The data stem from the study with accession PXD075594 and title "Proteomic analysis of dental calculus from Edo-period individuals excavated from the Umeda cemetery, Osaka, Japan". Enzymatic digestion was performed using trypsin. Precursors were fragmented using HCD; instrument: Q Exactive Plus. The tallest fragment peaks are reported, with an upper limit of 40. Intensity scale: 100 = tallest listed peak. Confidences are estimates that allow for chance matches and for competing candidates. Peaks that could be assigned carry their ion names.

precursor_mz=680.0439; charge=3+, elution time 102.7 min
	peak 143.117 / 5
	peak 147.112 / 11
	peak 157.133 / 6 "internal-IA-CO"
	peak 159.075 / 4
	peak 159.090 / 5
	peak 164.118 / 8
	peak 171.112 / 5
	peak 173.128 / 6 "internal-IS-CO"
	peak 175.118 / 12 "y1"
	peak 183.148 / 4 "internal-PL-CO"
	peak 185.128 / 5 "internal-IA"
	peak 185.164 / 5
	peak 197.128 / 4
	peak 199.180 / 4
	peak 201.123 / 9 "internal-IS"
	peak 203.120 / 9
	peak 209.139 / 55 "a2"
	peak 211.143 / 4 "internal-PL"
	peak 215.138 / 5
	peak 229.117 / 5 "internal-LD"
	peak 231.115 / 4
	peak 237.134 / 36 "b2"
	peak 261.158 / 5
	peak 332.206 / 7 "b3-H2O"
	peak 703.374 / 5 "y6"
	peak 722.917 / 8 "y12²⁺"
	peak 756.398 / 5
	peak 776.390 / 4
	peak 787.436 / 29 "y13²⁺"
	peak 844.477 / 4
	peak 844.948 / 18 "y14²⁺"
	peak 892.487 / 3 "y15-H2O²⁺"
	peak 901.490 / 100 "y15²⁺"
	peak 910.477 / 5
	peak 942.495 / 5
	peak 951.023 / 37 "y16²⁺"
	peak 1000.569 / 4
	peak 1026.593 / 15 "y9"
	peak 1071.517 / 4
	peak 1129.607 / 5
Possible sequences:
#1 HVLDEYVRPLIAISQER [99%]
Modifications: none
Calculated monoisotopic mass: 2037.1007 Da
Intensity explained: 77%
Bonds covered: 8 of 16